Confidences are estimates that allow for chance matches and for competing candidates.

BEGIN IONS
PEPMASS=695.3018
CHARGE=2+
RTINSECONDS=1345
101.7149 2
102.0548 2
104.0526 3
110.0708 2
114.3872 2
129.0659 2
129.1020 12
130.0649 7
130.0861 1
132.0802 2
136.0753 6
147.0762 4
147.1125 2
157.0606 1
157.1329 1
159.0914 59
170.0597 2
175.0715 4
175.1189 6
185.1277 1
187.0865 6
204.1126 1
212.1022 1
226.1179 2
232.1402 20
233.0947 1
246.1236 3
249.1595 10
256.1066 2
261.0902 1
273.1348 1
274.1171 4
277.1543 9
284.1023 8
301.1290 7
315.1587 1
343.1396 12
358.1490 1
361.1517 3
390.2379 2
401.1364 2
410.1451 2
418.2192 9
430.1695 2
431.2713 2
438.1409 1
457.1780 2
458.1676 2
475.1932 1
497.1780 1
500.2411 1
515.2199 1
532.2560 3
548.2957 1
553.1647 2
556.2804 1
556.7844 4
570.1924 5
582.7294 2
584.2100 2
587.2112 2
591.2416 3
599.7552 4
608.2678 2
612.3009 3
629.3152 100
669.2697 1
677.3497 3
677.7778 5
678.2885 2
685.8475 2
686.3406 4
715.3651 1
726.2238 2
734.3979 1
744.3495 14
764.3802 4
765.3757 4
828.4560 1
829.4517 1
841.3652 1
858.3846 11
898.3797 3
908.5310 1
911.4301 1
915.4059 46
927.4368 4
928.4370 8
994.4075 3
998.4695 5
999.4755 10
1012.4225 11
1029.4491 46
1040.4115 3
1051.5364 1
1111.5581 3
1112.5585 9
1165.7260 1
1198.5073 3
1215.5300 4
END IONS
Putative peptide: SSWNGNDPNWGR (almost certain, 99%)
Monoisotopic mass: 1388.5858 Da | Precursor error: +2.4 ppm | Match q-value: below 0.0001 | Neutral mass: 1388.589 Da | Order taken from the database: N6-D7, P8-N9
Peak assignments:
175.12,y1
232.14,y2
418.22,y3
629.32,y5
858.38,y7
915.41,y8
1029.45,y9
1215.53,y10
608.27,y10^2
175.07,b2
361.15,b3
475.19,b4
841.37,y7-NH3
898.38,y8-NH3
1012.42,y9-NH3
1198.51,y10-NH3
599.76,y10-NH3^2
157.06,b2-H2O
343.14,b3-H2O
457.18,b4-H2O
458.17,b4-NH3
147.08,a2
212.10,int. PN
246.12,int. SW-CO
256.11,int. SW-H2O
273.13,int. WN-CO
274.12,int. SW
301.13,int. WN
358.15,int. WNG
159.09,imm W

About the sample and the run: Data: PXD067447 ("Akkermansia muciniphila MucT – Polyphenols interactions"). Taxonomy: Akkermansia muciniphila ATCC BAA-835. Sample conditions: strain: MucT (ATCC BAA-835); material: cells; medium: basal medium; treatment: vehicle control; time: 21 h. The proteins were cleaved with trypsin. Tandem mass spectra were obtained on Orbitrap Exploris 480 by means of HCD fragmentation.